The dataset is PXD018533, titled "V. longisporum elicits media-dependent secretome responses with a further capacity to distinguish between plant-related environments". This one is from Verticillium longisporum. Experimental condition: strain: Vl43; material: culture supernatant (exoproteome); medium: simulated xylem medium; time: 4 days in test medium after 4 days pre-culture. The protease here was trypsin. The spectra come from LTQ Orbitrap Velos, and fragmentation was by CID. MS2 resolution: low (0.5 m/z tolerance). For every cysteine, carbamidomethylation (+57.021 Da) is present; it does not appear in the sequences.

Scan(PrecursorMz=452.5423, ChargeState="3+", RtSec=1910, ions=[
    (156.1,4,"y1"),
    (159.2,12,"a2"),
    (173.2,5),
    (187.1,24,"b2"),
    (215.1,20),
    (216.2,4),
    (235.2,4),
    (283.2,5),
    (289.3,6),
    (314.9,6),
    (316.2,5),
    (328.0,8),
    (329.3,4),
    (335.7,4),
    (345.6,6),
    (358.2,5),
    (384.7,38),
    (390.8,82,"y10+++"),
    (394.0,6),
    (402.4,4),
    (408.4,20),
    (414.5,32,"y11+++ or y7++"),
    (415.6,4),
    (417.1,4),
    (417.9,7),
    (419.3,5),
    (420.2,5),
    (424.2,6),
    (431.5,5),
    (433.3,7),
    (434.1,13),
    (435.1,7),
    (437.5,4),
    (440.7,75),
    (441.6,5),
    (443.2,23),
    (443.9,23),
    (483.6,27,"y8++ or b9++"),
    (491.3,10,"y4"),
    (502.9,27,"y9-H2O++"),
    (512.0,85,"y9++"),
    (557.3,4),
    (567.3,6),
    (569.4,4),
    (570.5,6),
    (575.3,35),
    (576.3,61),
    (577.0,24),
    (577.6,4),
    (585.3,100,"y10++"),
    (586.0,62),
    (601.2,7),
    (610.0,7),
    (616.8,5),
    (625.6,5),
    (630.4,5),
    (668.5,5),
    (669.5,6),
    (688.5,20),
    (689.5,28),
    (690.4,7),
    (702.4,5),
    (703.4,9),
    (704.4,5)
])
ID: DAFGHLSHTFSH (almost certain)
PTMs: none
Elemental formula: C61H82N18O18
Precursor error: -0.3 ppm
Matched intensity: 38%
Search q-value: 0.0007
Precursor neutral mass: 1354.605 Da
Specificity: one end was not made by the enzyme
Residues the ladder does not order: D1-A2, G4-H8, T9-S11